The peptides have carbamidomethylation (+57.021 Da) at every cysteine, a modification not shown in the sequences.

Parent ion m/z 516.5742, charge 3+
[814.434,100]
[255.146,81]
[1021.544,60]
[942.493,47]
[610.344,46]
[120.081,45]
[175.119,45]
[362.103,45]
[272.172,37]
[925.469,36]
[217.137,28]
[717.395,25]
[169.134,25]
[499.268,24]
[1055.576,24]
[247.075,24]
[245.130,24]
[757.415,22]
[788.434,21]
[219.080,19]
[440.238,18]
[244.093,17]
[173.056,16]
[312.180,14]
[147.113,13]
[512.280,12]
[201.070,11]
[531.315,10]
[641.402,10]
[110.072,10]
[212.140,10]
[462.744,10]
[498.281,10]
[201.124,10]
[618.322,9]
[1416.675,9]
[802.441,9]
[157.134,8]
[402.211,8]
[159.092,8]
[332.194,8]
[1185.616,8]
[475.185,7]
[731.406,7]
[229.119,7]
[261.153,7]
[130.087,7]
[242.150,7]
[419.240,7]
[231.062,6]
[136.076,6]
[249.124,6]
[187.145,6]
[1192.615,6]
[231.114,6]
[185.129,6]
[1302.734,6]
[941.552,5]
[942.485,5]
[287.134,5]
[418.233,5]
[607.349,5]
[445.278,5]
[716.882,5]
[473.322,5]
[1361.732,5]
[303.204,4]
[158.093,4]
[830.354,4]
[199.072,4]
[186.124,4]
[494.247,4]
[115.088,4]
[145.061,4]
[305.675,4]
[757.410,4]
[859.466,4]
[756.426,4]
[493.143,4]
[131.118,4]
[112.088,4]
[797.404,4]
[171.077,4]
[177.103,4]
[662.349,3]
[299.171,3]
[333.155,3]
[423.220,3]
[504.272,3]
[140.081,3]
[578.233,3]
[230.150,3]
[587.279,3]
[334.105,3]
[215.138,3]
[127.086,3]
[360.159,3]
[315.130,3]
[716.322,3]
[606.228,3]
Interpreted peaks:
- y7+, 814.434
- y8+, 942.493
- y5+, 610.344
- imm F, 120.081
- y1+, 175.119
- b3+, 362.103
- y8-NH3+, 925.469
- y9+, 1055.576
- b2+, 247.075
- a2+, 219.080
- y3+, 440.238
- y2+, 312.180
- imm H, 110.072
- y12+, 1416.675
- internal-DDML, 475.185
- y1-NH3+, 158.093
- y4-NH3+, 494.247
- y5++, 305.675
- y6+, 757.410
- b4+, 493.143
- imm R-NH3, 112.088
- y7-NH3+, 797.404
- internal-LQG, 299.171
- internal-QGF, 333.155
- a5+, 578.233
- a3+, 334.105
- internal-DML, 360.159
- b5+, 606.228
Suggested sequence: MDDMLQGFVAQHR
Chance of being right: 99%
Modified residues: none
Chemical formula: C65H102N20O20S2
Monoisotopic mass: 1546.7021 Da
Precursor mass error: -0.8 ppm
Matched intensity: 42%
Cleavages seen: 11 of 12
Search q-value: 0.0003
Precursor neutral mass: 1546.701 Da
Order not fixed by the main ion series: V9-A10

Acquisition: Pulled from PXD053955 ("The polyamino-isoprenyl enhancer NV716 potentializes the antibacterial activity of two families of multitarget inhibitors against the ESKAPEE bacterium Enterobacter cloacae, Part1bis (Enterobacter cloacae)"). The biological source of the sample is Enterobacter cloacae. The sample: strain: ATCC 23355; material: cell lysate; extract: streptavidin enrichment of click-labelled proteins. Protease: trypsin. Run on Q Exactive Plus. The software merged each recognised isotope cluster into one peak at charge 1.